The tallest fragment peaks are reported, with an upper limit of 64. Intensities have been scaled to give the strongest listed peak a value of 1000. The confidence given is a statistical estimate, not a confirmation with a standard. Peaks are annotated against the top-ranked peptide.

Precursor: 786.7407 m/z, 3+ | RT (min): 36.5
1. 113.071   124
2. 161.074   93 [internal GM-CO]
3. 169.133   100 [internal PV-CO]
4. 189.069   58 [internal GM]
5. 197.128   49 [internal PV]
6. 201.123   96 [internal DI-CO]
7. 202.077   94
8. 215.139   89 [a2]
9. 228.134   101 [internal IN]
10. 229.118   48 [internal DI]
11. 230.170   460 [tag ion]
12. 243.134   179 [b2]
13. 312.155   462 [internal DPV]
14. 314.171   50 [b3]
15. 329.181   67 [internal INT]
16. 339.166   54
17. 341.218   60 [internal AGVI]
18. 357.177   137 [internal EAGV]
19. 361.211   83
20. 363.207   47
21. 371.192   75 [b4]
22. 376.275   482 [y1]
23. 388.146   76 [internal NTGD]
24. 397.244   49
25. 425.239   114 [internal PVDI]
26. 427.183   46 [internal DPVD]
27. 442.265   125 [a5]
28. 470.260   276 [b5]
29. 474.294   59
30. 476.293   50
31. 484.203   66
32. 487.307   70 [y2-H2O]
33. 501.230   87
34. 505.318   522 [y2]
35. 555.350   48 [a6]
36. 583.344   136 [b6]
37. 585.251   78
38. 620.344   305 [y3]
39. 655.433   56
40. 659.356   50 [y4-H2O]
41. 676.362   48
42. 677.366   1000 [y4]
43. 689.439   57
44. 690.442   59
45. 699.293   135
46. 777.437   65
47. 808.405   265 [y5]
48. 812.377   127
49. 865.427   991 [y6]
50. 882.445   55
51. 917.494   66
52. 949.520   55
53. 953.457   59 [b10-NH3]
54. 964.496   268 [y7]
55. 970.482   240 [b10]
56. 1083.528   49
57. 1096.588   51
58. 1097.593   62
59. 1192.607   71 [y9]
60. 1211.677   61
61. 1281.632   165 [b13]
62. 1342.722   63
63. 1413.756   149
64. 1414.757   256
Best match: IEAGVINTGDPVDIVGMGDEK[+229.1629] - 99%
PTMs: a TMT 6/10/11-plex tag on K21
Chemical formula: C98[13C]4H169N24[15N]O36S
Monoisotopic mass: 2357.1987 Da
Precursor error: +0.7 ppm
Matched intensity: 77%
Bonds covered: 15 of 20
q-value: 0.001
Source protein: Elongation factor Tu (tuf, A0A1Z3W546)
Order not fixed by the main ion series: I1-E2, N7-D10, P11-V12

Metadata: Organism of origin: Chryseobacterium sp. P567. Sample conditions: strain: WX1; material: cells; time: 24 h; medium: doxycycline degradation medium. Enzyme used for proteolysis: trypsin. Acquired on Orbitrap Exploris 480 with HCD.